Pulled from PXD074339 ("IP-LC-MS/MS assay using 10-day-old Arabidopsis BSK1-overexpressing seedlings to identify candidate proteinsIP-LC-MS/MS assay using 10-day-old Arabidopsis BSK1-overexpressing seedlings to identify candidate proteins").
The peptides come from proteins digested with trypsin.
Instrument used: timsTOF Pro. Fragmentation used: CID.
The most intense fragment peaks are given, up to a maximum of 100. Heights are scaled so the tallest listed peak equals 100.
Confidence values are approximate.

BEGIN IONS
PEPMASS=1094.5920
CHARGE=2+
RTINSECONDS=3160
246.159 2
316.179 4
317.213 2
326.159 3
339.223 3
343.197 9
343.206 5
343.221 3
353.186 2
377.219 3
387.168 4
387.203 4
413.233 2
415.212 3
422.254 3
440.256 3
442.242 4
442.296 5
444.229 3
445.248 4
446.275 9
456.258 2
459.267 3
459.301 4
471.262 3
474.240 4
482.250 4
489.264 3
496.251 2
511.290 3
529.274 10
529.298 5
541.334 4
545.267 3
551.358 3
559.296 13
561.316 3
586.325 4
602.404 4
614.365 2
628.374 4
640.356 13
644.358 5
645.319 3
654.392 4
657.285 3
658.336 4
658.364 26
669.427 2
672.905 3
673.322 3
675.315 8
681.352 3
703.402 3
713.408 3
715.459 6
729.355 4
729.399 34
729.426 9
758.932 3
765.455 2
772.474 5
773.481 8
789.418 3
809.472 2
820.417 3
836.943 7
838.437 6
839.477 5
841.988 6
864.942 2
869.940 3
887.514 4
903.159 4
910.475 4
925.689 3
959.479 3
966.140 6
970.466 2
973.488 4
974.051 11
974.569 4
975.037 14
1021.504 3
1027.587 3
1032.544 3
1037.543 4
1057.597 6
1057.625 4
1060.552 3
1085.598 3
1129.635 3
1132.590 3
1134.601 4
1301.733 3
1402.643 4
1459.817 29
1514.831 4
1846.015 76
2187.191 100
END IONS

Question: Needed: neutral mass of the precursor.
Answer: 2187.169 Da, found by subtracting 1.00728 from the m/z and multiplying the difference by 2.

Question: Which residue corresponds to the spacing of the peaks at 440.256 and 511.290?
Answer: Subtraction gives 71.034, which matches the residue mass of alanine (A) (71.037).

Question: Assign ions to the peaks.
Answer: 246.159 is y2 | 446.275 is y4 | 715.459 is y7 | 772.474 is y8 | 887.514 is y9 | 1057.597 is y11 | 529.298 is y11^2 | 1459.817 is y15 | 1846.015 is y19 | 343.197 is b4 | 440.256 is b5 | 511.290 is b6 | 658.364 is b7 | 729.399 is b8 | 1060.552 is b11 | 640.356 is b7-H2O | 1085.598 is precursor-H2O^2 | 387.203 is PAFA internal

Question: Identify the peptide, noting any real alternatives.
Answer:
1. AAVTPAFAPAYAGIN[+0.9840]GLGVSLAR | 0.99

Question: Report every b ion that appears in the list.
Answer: b4, b5, b6, b7, b8 and b11.

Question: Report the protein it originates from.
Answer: Germin-like protein subfamily 3 member 3 (GER3, P94072), residues 69 to 91 (shared; other genes: 1).